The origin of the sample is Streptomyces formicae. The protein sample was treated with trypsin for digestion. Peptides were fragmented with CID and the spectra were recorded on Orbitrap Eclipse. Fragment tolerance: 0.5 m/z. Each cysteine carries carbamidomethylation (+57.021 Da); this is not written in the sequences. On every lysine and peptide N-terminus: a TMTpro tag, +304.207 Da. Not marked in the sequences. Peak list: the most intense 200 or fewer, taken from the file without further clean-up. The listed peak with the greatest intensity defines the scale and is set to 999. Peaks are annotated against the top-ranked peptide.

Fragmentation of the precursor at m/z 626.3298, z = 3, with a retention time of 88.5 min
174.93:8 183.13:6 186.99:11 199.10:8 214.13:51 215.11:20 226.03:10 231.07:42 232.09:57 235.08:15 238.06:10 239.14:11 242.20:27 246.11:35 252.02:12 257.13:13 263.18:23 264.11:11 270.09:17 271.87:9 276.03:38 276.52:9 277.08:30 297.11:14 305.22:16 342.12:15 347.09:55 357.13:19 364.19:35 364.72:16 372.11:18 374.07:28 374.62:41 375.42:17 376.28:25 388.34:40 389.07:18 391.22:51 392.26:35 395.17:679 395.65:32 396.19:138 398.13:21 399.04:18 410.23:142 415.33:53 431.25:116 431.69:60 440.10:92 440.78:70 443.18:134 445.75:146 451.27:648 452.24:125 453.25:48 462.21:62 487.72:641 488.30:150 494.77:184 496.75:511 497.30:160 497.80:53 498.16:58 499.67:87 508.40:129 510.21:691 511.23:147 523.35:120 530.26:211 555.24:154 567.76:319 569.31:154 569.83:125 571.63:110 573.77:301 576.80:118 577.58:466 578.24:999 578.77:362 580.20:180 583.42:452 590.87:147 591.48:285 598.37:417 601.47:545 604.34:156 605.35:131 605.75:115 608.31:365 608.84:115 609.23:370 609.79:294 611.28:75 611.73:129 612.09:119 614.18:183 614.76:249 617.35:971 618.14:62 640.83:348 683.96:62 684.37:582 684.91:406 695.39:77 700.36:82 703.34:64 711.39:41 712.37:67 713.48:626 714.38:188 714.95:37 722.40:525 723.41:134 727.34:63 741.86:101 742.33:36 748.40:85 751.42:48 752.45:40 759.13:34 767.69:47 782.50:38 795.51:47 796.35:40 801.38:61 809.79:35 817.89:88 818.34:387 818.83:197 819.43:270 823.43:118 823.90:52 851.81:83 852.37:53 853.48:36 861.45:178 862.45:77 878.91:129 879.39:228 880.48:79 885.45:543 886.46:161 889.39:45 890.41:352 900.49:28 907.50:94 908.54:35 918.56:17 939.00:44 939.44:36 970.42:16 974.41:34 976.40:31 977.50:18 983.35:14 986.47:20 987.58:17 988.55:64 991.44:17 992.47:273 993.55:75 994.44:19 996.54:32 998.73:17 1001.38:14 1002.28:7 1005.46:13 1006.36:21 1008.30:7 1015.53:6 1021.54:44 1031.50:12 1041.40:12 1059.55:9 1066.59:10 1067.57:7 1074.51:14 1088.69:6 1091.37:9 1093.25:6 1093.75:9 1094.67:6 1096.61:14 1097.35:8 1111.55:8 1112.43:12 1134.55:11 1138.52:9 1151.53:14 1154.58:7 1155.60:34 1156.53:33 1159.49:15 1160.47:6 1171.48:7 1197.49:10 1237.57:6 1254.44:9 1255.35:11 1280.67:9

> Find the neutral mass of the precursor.
Using (m/z − 1.00728) × 3, the mass is 1875.968 Da.

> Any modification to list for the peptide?
Negative.

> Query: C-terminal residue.
Arginine [R].

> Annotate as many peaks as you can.
232.09 is y2 | 395.17 is y3 | 510.21 is y4 | 722.40 is y6 | 885.45 is y7 | 443.18 is y7^2 | 499.67 is y8^2 | 713.48 is y13^2 | 523.35 is b2 | 879.39 is b6 | 992.47 is b7 | 496.75 is b7^2 | 1155.60 is b8 | 578.24 is b8^2 | 684.37 is b10^2 | 741.86 is b11^2 | 823.43 is b12^2 | 851.81 is b13^2 | 214.13 is y2-H2O | 861.45 is b6-H2O | 487.72 is b7-H2O^2 | 569.31 is b8-H2O^2 | 511.23 is y4+i | 723.41 is y6+i | 862.45 is b6-H2O+i | 880.48 is b6+i | 886.46 is y7+i | 993.55 is b7+i

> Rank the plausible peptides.
FAPDGSLYVLDYGR
Reliability: 0.99

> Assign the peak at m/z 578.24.
It is b8^2 at m/z 578.24: the first 8 residues (FAPDGSLY), charge 2+.

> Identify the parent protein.
ThuA domain-containing protein (J4032_14325, A0ABY3WPY3), residues 789 to 802 (not unique: other genes encoding it, 1).

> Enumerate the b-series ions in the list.
b2, b6, b7, b8, b10, b11, b12 and b13.